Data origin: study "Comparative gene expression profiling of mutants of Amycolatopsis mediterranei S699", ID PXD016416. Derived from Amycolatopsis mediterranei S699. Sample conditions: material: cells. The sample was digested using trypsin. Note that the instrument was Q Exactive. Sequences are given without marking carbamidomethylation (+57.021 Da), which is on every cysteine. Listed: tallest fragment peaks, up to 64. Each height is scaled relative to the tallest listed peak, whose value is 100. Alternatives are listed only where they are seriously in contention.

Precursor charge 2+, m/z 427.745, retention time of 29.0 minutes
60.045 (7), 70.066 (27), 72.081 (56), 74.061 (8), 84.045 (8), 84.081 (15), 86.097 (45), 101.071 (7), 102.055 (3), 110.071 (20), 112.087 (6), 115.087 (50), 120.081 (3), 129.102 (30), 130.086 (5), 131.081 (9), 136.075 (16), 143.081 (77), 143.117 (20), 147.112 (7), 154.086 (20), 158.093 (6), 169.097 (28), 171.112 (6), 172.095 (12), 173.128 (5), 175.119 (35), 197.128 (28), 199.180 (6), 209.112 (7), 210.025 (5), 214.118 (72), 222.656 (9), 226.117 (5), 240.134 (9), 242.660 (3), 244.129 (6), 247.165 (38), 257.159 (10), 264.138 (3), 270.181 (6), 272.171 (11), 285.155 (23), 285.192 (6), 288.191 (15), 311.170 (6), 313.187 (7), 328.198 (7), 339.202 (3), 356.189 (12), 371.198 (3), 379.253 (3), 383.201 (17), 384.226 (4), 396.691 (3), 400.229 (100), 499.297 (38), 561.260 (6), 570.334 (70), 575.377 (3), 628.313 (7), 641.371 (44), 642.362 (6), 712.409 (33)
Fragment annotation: 175.119 y1 +R, 400.229 y4 +PGA, 499.297 y5 +V, 570.334 y6 +A, 641.371 y7 +A, 712.409 y8 +A, 143.081 b2 +AA, 214.118 b3 +A, 285.155 b4 +A, 356.189 b5 +A, 158.093 y1-NH3, 383.201 y4-NH3, 115.087 a2, 257.159 a4, 328.198 a5, 143.117 internal AV-CO, 171.112 internal AV, 197.128 internal VP, 226.117 internal PGA, 313.187 internal AAAV, 339.202 internal AAVP, 70.066 immonium P, 72.081 immonium V, 112.087 immonium R-NH3
Candidate: AAAAAVPGAR - 99%
Elemental formula: C36H63N13O11
Calculated monoisotopic mass: 853.4770 Da
Bonds covered: 6 of 9
Source protein: Alpha/beta hydrolase (RAM_08885, A0A9R0NTE4)
Protein's organism: Amycolatopsis mediterranei
Order taken from the database: P7-A9